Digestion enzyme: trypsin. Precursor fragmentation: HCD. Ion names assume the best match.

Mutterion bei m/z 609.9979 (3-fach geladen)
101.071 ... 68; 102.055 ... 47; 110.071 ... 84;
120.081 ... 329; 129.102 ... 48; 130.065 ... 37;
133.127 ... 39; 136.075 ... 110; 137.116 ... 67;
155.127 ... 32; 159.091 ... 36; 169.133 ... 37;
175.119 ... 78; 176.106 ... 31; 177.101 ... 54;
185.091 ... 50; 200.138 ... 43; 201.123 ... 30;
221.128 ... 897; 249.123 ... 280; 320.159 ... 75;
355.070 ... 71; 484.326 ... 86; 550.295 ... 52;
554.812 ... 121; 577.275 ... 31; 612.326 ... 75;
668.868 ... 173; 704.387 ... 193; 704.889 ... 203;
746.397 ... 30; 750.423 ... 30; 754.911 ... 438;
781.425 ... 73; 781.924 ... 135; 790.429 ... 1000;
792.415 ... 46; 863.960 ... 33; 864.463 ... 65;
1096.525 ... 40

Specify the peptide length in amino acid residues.
It contains 16 residues.

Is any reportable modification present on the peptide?
Nope.

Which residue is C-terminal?
Arginine, symbol R.

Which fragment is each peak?
175.119 -> y1 +R, 484.326 -> y4 +LPV, 750.423 -> y6 +HE, 554.812 -> y9^2 +TTR, 612.326 -> y10^2 +D, 668.868 -> y11^2 +L, 704.387 -> y12^2 +A, 754.911 -> y13^2 +T, 790.429 -> y14^2 +A, 863.960 -> y15^2 +F, 249.123 -> b2 +TF, 320.159 -> b3 +A, 746.397 -> y13-17^2, 781.425 -> y14-18^2, 221.128 -> a2, 102.055 -> imm E, 110.071 -> imm H, 120.081 -> imm F, 704.889 -> y12^2+i, 781.924 -> y14-18^2+i, 864.463 -> y15^2+i

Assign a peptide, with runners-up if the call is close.
TFATALDTTRHELPVR, probability 90%

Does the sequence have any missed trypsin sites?
1 missed: after R10.

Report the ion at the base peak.
The signal at m/z 790.429 is annotated y14^2: the last 14 residues (ATALDTTRHELPVR), charge 2+.